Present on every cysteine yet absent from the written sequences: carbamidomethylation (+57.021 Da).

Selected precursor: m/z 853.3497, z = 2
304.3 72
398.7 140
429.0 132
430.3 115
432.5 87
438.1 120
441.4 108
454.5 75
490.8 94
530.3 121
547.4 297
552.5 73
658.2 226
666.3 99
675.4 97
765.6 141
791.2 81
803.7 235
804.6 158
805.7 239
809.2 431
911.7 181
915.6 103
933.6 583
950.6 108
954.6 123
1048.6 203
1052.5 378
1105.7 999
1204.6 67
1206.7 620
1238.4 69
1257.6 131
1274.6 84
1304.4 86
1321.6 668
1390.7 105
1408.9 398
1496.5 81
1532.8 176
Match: APESDTGDEEQDQER [near certain, 99%]
Modified residues: none | Chemical formula: C65H100N20O34 | Matched intensity: 60% | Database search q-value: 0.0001 | From protein: Erythrocyte membrane protein band 4.1 like 1 (EPB41L1, A0A3Q1MGI4) | Residues: 599-613 | Neutral mass: 1704.685 Da
Fragment matches: 304.3 is y2; 432.5 is y3; 530.3 is y4-NH3; 547.4 is y4; 675.4 is y5; 809.2 is y14-H2O²⁺; 915.6 is y7-H2O; 933.6 is y7; 1048.6 is y8; 1105.7 is y9; 1206.7 is y10; 1257.6 is b12-NH3; 1274.6 is b12; 1321.6 is y11; 1390.7 is y12-H2O; 1408.9 is y12

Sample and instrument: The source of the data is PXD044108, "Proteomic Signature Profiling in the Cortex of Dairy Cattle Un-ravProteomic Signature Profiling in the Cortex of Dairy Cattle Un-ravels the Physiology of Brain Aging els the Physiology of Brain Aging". Sample from Bos taurus. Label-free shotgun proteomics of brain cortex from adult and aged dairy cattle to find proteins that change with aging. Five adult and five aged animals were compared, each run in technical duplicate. The sample: material: brain cortex; health: healthy; treatment: aged (16-24 years). Cleaved with trypsin. Peptides were fragmented with CID and the spectra were recorded on LTQ Orbitrap. MS2 resolution: low (0.5 m/z tolerance).